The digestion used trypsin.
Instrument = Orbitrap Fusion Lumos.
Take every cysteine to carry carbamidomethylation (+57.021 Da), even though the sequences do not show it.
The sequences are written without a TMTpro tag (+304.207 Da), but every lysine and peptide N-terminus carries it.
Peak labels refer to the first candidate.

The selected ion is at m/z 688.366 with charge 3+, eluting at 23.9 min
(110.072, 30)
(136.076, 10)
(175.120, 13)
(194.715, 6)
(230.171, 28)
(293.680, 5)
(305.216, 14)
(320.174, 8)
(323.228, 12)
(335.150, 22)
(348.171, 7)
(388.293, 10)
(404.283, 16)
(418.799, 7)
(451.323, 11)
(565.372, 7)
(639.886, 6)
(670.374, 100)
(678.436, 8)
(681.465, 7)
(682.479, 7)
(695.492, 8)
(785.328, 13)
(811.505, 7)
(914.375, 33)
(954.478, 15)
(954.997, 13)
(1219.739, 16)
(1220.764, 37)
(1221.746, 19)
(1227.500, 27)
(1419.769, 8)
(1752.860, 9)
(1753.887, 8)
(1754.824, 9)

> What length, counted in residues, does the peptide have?
Residues: 12.

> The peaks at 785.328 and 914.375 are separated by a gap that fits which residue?
The difference is 129.047, which corresponds to glutamate (E), residue mass 129.043.

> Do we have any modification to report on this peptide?
Modifications to report: none.

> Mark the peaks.
* 175.120 = y1
* 335.150 = y2
* 785.328 = y6
* 914.375 = y7
* 1227.500 = y10
* 404.283 = b1
* 418.799 = b2++
* 639.886 = b6++
* 136.076 = immonium Y
* 305.216 = tag ion

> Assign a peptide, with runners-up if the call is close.
VKPTDEGTYECR
Reliability: firm
Other candidates: none found

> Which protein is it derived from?
V-set and transmembrane domain-containing protein 2-like protein (Vstm2l, Q6PDS0), residues 132 to 143.

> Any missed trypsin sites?
No, none.

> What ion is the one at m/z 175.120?
That peak, m/z 175.120, is y1: the last residue (R), charge 1+.